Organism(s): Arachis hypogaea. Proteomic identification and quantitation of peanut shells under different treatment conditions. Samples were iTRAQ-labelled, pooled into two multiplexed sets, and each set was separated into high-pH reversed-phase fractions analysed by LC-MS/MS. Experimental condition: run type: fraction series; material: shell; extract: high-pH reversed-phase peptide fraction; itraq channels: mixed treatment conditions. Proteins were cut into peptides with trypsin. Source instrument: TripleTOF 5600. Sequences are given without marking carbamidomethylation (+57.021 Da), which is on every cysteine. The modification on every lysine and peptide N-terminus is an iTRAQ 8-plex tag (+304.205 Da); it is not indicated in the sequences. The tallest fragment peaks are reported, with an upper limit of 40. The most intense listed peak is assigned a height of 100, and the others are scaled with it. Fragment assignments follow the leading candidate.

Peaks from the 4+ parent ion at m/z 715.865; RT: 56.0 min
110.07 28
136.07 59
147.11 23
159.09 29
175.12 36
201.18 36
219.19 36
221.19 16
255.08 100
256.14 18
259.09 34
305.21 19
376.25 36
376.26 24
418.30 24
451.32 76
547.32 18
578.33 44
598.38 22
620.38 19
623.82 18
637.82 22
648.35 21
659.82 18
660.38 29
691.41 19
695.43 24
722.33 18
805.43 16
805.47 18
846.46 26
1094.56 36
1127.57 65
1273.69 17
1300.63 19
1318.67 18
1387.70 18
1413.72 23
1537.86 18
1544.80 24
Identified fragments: y1 +R at 175.12 | y5 at 660.38 | y7 +GE at 846.46 | b1 +A at 376.25 | b3 +LM at 620.38 | b7 at 1094.56 | b9²⁺ +HS at 659.82 | b11 +LL at 1544.80 | b9-H2O at 1300.63 | b10-H2O at 1413.72 | immonium W at 159.09 | cleaved tag at 305.21
Putative IDs:
#1 ALMVMEDHSLLLVQQ[Deamidated]GEIVWSR at M+1 0.25
#2 ALMVMEDHSLLLVQ[Deamidated]QGEIVWSR at M+1 0.15
Observed mass: 2859.431 Da (M+1 peak)